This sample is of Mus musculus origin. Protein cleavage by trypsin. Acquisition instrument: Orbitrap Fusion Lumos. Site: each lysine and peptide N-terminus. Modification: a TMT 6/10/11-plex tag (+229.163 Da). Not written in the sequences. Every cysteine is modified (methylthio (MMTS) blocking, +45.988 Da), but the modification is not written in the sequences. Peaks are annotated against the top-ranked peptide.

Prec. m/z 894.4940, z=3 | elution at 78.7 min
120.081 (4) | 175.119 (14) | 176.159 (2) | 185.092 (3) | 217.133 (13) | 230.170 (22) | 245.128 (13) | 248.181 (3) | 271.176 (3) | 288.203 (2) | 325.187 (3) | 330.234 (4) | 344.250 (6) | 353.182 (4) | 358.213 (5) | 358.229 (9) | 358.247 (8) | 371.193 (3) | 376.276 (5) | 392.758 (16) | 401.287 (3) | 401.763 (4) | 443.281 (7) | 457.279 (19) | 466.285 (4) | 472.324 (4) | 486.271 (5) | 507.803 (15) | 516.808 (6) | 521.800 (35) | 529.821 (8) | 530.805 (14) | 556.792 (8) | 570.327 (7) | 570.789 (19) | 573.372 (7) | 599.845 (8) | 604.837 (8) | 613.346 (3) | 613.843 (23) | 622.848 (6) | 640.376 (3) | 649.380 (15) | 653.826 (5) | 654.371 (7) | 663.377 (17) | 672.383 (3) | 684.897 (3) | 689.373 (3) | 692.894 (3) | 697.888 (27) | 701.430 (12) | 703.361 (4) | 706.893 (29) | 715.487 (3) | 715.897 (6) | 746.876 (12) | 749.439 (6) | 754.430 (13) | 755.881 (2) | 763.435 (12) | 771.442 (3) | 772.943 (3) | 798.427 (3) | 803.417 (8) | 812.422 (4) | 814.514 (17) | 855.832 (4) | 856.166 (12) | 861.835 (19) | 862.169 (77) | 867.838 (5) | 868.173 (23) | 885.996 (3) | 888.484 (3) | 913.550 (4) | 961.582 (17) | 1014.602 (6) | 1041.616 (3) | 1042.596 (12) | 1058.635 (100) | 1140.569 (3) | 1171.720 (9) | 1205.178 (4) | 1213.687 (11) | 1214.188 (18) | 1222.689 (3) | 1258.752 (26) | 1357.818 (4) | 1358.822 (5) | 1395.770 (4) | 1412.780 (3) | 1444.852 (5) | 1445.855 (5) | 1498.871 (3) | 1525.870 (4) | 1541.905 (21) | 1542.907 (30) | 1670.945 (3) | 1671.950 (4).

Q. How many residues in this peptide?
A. The peptide is 19 residues long.

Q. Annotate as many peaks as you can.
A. 175.119: y1 | 288.203: y2 | 401.287: y3 | 472.324: y4 | 573.372: y5 | 701.430: y6 | 814.514: y7 | 961.582: y8 | 1058.635: y9 | 529.821: y9++ | 1171.720: y10 | 1258.752: y11 | 1357.818: y12 | 1444.852: y13 | 1541.905: y14 | 1670.945: y15 | 358.229: b1 | 715.487: b2 | 358.247: b2++ | 1140.569: b5 | 570.789: b5++ | 755.881: b9++ | 812.422: b10++ | 271.176: y2-NH3 | 1041.616: y9-NH3 | 392.758: b3-H3PO4++ | 913.550: b4-H3PO4 | 457.279: b4-H3PO4++ | 1042.596: b5-H3PO4 | 521.800: b5-H3PO4++ | 570.327: b6-H3PO4++ | 613.843: b7-H3PO4++ | 653.826: b7-H2O++ | 663.377: b8-H3PO4++ | 703.361: b8-H2O++ | 1412.780: b9-H3PO4 | 706.893: b9-H3PO4++ | 746.876: b9-H2O++ | 1525.870: b10-H3PO4 | 763.435: b10-H3PO4++ | 803.417: b10-H2O++ | 330.234: a1 | 861.835: precursor-H3PO4+++ | 888.484: precursor-H2O+++ | 185.092: internal PS | 217.133: internal PF-CO | 245.128: internal PF | 358.213: internal LPF | 371.193: internal PSVS | 486.271: internal PFLQ | 120.081: Imm-F | 230.170: tag ion | 1358.822: y12 M+1 | 1445.855: y13 M+1 | 1542.907: y14 M+1 | 1671.950: y15 M+1

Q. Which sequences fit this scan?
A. QKS(ph)EEPSVSLPFLQTALLR
Estimated probability: 0.99
Alternative assignments: none close

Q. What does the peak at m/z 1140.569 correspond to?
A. The m/z 1140.569 peak is b5, meaning the first 5 residues (QKSEE), charge 1+.